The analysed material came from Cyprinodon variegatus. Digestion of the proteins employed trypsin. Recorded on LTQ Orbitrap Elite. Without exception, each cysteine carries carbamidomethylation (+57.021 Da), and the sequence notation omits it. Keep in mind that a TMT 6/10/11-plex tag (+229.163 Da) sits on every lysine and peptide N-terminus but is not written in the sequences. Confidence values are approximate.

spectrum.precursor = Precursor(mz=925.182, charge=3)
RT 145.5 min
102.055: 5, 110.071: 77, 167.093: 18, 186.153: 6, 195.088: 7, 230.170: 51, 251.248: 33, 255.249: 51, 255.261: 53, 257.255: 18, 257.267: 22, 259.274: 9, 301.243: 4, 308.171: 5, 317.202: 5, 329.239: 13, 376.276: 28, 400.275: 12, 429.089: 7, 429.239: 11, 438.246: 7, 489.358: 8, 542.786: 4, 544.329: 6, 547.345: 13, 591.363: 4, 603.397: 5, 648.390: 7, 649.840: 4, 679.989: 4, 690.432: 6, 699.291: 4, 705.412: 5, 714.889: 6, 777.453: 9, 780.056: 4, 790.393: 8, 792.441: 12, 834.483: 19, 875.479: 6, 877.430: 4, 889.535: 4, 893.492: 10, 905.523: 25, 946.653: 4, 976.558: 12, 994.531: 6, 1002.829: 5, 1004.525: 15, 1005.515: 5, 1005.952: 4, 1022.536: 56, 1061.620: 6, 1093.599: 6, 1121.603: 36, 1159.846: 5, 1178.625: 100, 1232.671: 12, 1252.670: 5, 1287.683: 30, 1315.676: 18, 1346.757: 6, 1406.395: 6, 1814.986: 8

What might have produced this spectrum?
#1 VAFTGSTEVGHLIQQAAGSSNLK: 0.99

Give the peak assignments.
376.276 = y1, 489.358 = y2, 603.397 = y3, 690.432 = y4, 777.453 = y5, 834.483 = y6, 905.523 = y7, 976.558 = y8, 1232.671 = y10, 329.239 = b1, 400.275 = b2, 547.345 = b3, 648.390 = b4, 705.412 = b5, 792.441 = b6, 893.492 = b7, 1022.536 = b8, 1121.603 = b9, 1178.625 = b10, 1315.676 = b11, 714.889 = b12^2, 875.479 = b7-18, 1004.525 = b8-18, 301.243 = a1, 1093.599 = a9, 1287.683 = a11, 167.093 = int GH-28, 195.088 = int GH, 308.171 = int GHL, 102.055 = imm E, 110.071 = imm H, 230.170 = whole tag

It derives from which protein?
aldehyde dehydrogenase (NAD(+)) (A0A3Q2D3U8), residues 258 to 280.

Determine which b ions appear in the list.
b1, b2, b3, b4, b5, b6, b7, b8, b9, b10, b11 and b12.

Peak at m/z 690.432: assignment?
The annotation at m/z 690.432 is y4, which stands for the last 4 residues (SNLK), charge 1+.

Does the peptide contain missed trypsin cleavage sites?
None present.